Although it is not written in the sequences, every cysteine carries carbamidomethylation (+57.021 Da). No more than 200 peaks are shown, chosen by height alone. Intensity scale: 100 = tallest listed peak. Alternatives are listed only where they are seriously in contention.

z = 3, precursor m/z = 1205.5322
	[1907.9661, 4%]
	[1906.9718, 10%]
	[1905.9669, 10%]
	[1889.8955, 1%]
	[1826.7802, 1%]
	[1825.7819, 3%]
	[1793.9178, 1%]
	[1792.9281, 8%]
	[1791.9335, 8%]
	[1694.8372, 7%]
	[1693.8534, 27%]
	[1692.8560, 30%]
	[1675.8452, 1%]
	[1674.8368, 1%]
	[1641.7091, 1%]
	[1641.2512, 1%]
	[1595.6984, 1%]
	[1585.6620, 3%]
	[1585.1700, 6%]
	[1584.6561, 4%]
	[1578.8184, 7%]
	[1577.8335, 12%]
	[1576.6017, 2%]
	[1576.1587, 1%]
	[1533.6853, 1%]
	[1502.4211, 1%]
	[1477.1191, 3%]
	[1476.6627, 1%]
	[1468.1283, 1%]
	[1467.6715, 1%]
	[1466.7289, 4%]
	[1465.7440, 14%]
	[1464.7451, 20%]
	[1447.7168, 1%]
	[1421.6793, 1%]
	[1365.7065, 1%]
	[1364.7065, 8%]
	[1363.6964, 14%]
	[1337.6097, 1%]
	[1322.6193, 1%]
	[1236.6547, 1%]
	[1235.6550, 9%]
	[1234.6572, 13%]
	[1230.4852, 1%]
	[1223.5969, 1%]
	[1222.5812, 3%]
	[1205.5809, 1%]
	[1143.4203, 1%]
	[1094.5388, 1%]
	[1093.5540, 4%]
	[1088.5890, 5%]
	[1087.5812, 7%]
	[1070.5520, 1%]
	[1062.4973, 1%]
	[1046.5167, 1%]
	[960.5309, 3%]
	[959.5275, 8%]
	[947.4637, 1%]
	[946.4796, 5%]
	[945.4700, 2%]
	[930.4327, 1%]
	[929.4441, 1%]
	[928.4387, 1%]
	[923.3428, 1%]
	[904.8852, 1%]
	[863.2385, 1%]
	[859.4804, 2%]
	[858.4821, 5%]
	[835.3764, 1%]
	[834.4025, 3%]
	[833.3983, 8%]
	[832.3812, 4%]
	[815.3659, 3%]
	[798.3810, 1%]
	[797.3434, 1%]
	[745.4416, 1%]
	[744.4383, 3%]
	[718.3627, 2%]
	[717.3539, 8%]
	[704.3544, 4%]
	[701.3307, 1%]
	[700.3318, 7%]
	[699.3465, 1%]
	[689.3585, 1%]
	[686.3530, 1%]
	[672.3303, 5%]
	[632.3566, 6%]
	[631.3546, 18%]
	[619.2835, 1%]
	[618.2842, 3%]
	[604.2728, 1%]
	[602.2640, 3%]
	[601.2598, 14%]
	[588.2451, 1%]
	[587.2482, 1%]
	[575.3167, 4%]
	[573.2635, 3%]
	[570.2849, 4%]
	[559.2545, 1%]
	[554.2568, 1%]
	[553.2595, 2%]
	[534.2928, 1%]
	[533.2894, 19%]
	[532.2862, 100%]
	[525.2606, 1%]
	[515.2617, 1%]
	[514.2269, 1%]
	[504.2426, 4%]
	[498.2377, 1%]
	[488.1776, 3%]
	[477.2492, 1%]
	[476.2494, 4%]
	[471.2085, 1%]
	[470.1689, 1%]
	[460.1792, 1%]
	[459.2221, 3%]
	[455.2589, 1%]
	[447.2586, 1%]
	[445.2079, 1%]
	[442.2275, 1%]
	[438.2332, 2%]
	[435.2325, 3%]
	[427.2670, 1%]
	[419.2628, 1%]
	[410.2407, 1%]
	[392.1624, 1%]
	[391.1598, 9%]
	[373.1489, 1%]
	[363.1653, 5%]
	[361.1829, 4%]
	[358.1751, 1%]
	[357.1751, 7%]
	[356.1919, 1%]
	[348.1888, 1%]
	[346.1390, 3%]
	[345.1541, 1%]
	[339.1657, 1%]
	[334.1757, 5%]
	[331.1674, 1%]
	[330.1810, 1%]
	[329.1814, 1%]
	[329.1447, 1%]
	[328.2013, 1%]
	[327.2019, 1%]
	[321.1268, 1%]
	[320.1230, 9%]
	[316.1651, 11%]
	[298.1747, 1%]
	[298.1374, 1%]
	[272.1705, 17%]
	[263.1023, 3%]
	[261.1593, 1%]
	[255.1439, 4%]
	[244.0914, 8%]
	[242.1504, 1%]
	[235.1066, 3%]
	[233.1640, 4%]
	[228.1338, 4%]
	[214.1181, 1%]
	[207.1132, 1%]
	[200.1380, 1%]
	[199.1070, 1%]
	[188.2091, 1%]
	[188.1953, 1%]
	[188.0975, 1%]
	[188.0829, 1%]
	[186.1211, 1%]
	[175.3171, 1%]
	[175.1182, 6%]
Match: VSFISESETDDQNHSITEEEDEFIEETIGER
Chance of being right: 0.90
Mods: none
Elemental formula: C151H228N38O65
Calculated mass: 3613.5704 Da
Mass error: +1.2 ppm
Matched intensity: 12%
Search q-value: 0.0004
Protein: Mitochondrial import receptor subunit TOM22 homolog (TRIADDRAFT_53049, B3RN60)
Residues: 2-32
Observed mass: 3613.575 Da
Matched peaks:
175.1182 → y1
361.1829 → y3
575.3167 → y5
704.3544 → y6
833.3983 → y7
946.4796 → y8
1093.5540 → y9
1222.5812 → y10
1337.6097 → y11
1595.6984 → y13
1825.7819 → y15
1584.6561 → y27++
334.1757 → b3
447.2586 → b4
686.3530 → y6-H2O
929.4441 → y8-NH3
904.8852 → y15-NH3++
1468.1283 → y25-NH3++
1576.1587 → y27-NH3++
316.1651 → b3-H2O
419.2628 → a4
834.4025 → y7 iso1
1585.1700 → y27++ iso1
1585.6620 → y27++ iso2
1826.7802 → y15 iso1
Likely co-fragmented peptide: FDGALNVDLTEFQTNLVPYPR, 2+, precursor 1205.11. Ions: b2 263.1023, y2 272.1705, b3 320.1230, b4 391.1598, y3 435.2325, b5 504.2426, y4 532.2862, b6 618.2842, y5 631.3546, b7 717.3539, y6 744.4383, b8 832.3812, y7 858.4821, b9 945.4700, y8 959.5275, b10 1046.5167, y9 1087.5812, y10 1234.6572, b12 1322.6193, y11 1363.6964, y12 1464.7451, y13 1577.8335, y14 1692.8560, y16 1905.9669

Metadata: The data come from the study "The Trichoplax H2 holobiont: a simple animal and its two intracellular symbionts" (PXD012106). Origin (species): Trichoplax sp. H2. Sample conditions: material: whole animals. Digestion protease: trypsin. Mass spectrometer Q Exactive, fragmentation HCD.